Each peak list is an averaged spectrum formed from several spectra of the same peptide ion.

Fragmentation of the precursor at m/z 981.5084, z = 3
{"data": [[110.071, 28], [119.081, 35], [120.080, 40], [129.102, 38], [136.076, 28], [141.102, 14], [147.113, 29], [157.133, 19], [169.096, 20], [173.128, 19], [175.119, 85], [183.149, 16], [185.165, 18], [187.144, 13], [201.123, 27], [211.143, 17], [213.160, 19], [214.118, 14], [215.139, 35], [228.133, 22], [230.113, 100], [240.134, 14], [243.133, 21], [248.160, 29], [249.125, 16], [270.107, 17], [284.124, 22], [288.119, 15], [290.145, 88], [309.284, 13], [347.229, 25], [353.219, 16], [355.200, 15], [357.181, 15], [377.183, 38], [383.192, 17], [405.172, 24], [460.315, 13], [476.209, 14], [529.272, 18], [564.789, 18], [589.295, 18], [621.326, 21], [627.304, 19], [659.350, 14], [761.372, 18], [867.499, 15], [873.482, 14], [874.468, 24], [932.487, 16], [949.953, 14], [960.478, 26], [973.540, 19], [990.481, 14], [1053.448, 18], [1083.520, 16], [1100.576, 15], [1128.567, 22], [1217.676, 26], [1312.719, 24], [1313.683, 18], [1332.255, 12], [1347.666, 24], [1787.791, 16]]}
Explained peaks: 120.080: F immonium; 175.119: y_1; 249.125: a_2; 290.145: y_2; 353.219: int(PAIA); 405.172: y_3; 476.209: y_4; 529.272: b_9^2+; 564.789: b_10^2+; 589.295: y_5; 621.326: b_11^2+; 761.372: y_7; 874.468: y_8; 932.487: a_8; 960.478: b_8; 973.540: y_9; 1100.576: a_10; 1128.567: b_10
Proposed sequence: FETERPSLPAIALN(deam)TDNVVLTAIAN(deam)DR
ID confidence: tentative
Other contenders: FETERPSLPAIALNTDN(deam)VVLTAIAN(deam)DR [tentative]
Positional isomers that this scan does not fully resolve.
Species: Escherichia coli

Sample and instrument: Species sampled: Escherichia coli. Peptides were fragmented with HCD.